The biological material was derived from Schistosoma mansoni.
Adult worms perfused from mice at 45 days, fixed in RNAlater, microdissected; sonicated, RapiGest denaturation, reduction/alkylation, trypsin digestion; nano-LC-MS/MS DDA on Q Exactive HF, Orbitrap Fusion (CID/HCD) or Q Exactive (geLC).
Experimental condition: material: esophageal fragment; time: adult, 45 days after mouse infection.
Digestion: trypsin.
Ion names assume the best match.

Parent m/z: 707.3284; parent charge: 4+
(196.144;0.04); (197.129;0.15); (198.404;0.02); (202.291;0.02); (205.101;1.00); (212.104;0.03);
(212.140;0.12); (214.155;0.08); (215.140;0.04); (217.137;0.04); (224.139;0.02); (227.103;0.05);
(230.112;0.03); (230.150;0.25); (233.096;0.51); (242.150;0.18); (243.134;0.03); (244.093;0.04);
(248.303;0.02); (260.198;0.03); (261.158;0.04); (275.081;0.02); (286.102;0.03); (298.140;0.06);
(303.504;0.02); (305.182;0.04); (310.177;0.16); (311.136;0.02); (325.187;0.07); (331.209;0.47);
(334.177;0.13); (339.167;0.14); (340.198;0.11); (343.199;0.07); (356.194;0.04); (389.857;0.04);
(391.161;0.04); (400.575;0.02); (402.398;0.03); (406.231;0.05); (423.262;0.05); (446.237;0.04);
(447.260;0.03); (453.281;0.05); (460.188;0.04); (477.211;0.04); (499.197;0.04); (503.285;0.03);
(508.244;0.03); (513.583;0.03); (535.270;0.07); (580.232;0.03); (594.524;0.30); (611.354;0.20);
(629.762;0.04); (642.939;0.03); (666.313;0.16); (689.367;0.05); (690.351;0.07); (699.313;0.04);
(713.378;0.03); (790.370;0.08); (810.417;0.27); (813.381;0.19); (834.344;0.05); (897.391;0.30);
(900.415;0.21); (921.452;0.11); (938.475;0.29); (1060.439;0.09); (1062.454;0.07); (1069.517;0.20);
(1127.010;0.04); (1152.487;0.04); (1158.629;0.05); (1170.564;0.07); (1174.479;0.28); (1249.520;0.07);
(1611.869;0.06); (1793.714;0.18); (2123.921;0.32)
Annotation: 331.209: y3 +VGR, 446.237: y4 +D, 897.391: y7 +YC(cam)Q, 790.370: y14²⁺, 2123.921: y19, 233.096: b2 +TM, 1127.010: b21²⁺, 535.270: b11-H2O²⁺, 205.101: a2, 212.104: internal GAT-H2O, 230.112: internal GAT, 242.150: internal LGA, 298.140: internal PEA, 343.199: internal LGAT
Match: TMLGATKPEASC(cam)PGSIRGDYC(cam)QDVGR [strong, 90%]
Formula: C115H188N36O41S3; Calculated mass: 2825.2895 Da; Precursor error: -1.8 ppm; Matched intensity: 37%; Backbone bonds with an ion: 7 of 25; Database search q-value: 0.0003; Source protein: Nucleoside diphosphate kinase (Smp_092750, A0A3Q0KJ78); Precursor neutral mass: 2825.284 Da; Stretches of unproven order: T1-M2, L3-K7, P8-C12, P13-D19, Y20-C21, V24-R26